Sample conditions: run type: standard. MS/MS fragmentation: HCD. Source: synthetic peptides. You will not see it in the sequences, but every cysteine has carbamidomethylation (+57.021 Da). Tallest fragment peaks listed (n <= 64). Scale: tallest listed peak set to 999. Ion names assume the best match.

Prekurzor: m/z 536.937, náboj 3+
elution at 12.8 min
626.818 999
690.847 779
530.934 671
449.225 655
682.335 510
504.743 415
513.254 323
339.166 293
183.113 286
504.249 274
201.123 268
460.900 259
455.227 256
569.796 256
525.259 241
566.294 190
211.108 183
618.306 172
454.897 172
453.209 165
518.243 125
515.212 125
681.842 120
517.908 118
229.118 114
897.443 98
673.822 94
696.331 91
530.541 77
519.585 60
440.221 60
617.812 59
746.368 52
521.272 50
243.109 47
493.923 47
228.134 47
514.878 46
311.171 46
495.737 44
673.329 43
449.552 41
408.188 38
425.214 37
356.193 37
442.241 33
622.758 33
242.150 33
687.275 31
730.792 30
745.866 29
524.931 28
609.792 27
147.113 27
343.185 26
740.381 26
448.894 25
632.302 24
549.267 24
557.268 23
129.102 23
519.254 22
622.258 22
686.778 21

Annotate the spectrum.
y1-H2O 129.102; y1 147.113; a2 201.123; b2-H2O 211.108; int VQ 228.134; b2 229.118; int IQ 242.150; int QN 243.109; b3-H2O 339.166; y6^2+ 343.185; int QNI 356.193; y4-NH3 425.214; y8-H2O^2+ 440.221; y4 442.241; y8^2+ 449.225; b4-H2O 453.209; y12^3+ 460.900; y13^3+ 493.923; y9-H2O^2+ 504.249; y9-NH3^2+ 504.743; y9^2+ 513.254; parent-H2O^3+ 530.934; y5 557.268; b5-H2O 566.294; y10^2+ 569.796; y11-H2O^2+ 617.812; y11-NH3^2+ 618.306; y11^2+ 626.818; y12-H2O^2+ 681.842; y12-NH3^2+ 682.335; y12^2+ 690.847; y13^2+ 740.381; y8 897.443

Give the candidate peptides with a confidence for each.
EVQNIQPDKDSAHK
Probability: 0.99